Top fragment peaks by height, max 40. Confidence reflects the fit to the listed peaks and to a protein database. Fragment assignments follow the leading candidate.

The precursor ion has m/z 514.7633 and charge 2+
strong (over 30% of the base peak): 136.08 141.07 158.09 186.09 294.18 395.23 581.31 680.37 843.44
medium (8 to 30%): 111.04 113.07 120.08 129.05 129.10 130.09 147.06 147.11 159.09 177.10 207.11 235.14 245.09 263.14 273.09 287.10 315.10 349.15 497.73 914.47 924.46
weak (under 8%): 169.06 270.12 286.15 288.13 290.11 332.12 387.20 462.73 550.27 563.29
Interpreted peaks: a2 at 158.09, immonium Y at 136.08, y4 at 581.31, y5 at 680.37, y3 at 395.23, y6 at 843.44, b2 at 186.09, y2 at 294.18, y1 at 147.11, b3 at 349.15, immonium W at 159.09, y1-H2O at 129.10, immonium F at 120.08, internal YV-CO at 235.14, y1-NH3 at 130.09, internal YV at 263.14, y7 at 914.47, internal WT-H2O at 270.12, y4-H2O at 563.29, internal VW at 286.15, b2-NH3 at 169.06, internal VWT at 387.20, internal WT at 288.13, internal YVWT at 550.27, b3-NH3 at 332.12
Call: NAYVWTFK
Certainty: confident
Mods: none | Elemental formula: C51H69N11O12 | Bond coverage: 7 of 7 | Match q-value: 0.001 | Stretches of unproven order: none

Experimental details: Species in the dataset: Dictyostelium discoideum and Salmonella enterica subsp. enterica serovar Typhimurium str. 14028S. Sample conditions: fraction: gel slice 7. Digestion protease: trypsin. Setup: Q Exactive, HCD.